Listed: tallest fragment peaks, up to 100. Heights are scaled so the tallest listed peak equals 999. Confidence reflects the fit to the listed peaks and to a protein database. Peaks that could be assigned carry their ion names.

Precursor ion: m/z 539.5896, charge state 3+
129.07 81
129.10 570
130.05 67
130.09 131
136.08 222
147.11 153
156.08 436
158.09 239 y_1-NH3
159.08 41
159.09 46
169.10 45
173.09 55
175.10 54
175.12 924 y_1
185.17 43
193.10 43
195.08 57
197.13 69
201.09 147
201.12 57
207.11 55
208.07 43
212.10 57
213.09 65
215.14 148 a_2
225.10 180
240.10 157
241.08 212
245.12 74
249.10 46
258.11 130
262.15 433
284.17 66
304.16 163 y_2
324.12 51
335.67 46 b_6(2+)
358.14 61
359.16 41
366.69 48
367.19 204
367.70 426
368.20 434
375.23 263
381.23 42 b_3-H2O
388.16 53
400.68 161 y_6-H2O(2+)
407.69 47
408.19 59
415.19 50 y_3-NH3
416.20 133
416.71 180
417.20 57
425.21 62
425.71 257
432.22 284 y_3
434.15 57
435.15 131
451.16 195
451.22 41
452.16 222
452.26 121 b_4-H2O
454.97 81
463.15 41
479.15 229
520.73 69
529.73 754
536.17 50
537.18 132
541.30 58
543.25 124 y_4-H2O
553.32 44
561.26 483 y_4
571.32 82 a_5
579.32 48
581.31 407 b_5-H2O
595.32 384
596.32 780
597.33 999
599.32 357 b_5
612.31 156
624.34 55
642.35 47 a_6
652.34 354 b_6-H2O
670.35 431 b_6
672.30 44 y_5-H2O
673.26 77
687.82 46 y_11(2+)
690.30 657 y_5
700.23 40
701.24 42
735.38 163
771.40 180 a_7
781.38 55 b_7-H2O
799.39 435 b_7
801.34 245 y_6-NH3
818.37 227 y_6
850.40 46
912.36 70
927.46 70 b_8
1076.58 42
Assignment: EIRAEAEQQ[Deamidated]Q[Deamidated]QER - highly likely; or EIRAEAEQQ[Deamidated]QQ[Deamidated]ER - less likely
Modified residues: deamidation on Q9 and deamidation on Q10 | Elemental formula: C64H105N21O28 | Calculated mass: 1615.7438 Da | Bonds covered: 9 of 12 | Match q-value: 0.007 | From protein: Phakinin (BFSP2, Q13515) | Organism: Homo sapiens | Residues whose order the peaks leave open: E1-I2, R3-E5

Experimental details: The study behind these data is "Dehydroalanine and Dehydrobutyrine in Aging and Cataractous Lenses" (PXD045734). The sample material stems from Homo sapiens. Recorded for this sample: material: lens fiber cells; extract: urea-insoluble fraction; lens region: inner nucleus. The peptides come from proteins digested with trypsin. For these measurements the instrument was Q Exactive and fragmentation was done by HCD.